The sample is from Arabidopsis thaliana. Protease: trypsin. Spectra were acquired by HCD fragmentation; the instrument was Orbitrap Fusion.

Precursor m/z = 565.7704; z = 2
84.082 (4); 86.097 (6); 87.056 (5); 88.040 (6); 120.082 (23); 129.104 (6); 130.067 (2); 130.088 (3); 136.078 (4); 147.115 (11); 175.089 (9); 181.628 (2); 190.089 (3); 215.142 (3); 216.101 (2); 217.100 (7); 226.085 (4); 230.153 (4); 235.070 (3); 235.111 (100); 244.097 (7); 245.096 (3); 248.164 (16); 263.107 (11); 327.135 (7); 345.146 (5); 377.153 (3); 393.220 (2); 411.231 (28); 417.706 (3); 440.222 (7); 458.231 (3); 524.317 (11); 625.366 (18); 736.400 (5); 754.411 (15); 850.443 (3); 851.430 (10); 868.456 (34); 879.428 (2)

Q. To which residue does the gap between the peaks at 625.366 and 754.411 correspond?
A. The gap comes to 129.045. The residue that fits is glutamate (E), residue mass 129.043.

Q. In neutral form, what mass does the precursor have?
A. In daltons, 1129.526, from (m/z − 1.00728) × 2.

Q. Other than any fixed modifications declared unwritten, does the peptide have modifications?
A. No, nothing to report.

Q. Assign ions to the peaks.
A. y1 +K at 147.115, y2 +T at 248.164, y3 +Y at 411.231, y4 +I at 524.317, y5 +T at 625.366, y6 +E at 754.411, y7 +N at 868.456, b2 +DF at 263.107, b3 +N at 377.153, y1-H2O at 129.104, y1-NH3 at 130.088, y2-H2O at 230.153, y3-H2O at 393.220, y6-H2O at 736.400, y7-H2O at 850.443, y7-NH3 at 851.430, b2-H2O at 245.096, a1 at 88.040, a2 at 235.111, internal TI at 215.142, internal NE-CO at 216.101, internal NE-H2O at 226.085, internal NE at 244.097, internal NET-H2O at 327.135, internal NET at 345.146, internal NETI at 458.231, immonium K-NH3 at 84.082, immonium L/I at 86.097, immonium N at 87.056, immonium F at 120.082, immonium Y at 136.078

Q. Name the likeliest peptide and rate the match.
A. DFNETIYTK
Confidence: 99%

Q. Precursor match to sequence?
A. The error is -2.6 ppm, given a calculated m/z of 565.7719.

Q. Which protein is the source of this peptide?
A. Alpha-dioxygenase 1 (DOX1, Q9SGH6), residues 576 to 584; the same sequence is also encoded elsewhere (other genes: 3).